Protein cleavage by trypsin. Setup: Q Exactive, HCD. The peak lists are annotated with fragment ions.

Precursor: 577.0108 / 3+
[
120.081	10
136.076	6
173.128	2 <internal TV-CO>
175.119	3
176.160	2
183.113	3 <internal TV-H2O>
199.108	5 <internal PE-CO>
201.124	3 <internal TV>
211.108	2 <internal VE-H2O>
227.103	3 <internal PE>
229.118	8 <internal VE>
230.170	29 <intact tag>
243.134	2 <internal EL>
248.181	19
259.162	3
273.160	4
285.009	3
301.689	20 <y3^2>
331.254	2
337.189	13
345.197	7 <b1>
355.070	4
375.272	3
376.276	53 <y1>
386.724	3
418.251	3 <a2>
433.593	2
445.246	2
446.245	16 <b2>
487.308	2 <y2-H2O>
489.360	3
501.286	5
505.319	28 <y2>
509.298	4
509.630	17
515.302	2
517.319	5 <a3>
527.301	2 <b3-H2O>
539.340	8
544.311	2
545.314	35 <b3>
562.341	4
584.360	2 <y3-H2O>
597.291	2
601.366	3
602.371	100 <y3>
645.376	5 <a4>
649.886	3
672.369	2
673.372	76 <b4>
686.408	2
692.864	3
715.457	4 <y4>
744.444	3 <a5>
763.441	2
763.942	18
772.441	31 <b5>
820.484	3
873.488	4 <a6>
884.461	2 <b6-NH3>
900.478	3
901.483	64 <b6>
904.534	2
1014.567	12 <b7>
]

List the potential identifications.
[TMT6plex]-DTVQVELIPEK[TMT6plex]
How sure: very high, 99%

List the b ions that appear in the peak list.
b1, b2, b3, b4, b5, b6 and b7.

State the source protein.
Sorting nexin-8 (SNX8, Q9Y5X2), residues 75 to 85.